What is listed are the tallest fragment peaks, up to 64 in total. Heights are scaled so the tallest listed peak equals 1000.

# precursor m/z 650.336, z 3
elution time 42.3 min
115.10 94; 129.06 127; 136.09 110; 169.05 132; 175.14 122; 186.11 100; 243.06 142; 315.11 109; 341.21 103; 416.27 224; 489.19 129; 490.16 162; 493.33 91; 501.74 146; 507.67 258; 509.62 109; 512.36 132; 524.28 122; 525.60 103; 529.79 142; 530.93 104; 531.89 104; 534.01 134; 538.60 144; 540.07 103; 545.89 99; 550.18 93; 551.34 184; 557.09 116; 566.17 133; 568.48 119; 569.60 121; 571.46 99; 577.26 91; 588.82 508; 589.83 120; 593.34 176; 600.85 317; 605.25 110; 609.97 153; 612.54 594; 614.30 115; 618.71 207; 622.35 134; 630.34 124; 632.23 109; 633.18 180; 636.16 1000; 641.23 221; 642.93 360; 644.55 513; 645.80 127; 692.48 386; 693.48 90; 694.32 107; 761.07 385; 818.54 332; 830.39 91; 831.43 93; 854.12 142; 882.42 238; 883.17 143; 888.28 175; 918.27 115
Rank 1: (carb)-AAGADHVILNRQEDVAAR (fairly high, 85%)
PTMs: carbamylation on the N-terminus; Molecular formula: C80H133N29O28; Calculated mass: 1947.9875 Da; Cleavages seen: 10 of 17; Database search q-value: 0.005; Measured neutral mass: 1947.986 Da; Order taken from the database: N10-D14, V15-A17
Labelled peaks:
115.10 → b1
175.14 → y1
186.11 → b2
243.06 → b3
416.27 → y4
529.79 → y9++
566.17 → b6
588.82 → y16+++
612.54 → y17+++
642.93 → y11++
644.55 → parent-H2O+++
692.48 → y12++
761.07 → y13++
818.54 → y14++
854.12 → y15++
882.42 → y16++
888.28 → b17++
918.27 → y17++

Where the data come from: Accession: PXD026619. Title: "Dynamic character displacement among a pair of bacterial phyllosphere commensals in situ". Species listed for the study: Rhizobium sp. Leaf68 and Sphingomonas sp. Leaf257. The digesting enzyme was trypsin. Run on Orbitrap Fusion, fragmented with HCD. Expect fragment mass errors of up to 0.5 m/z.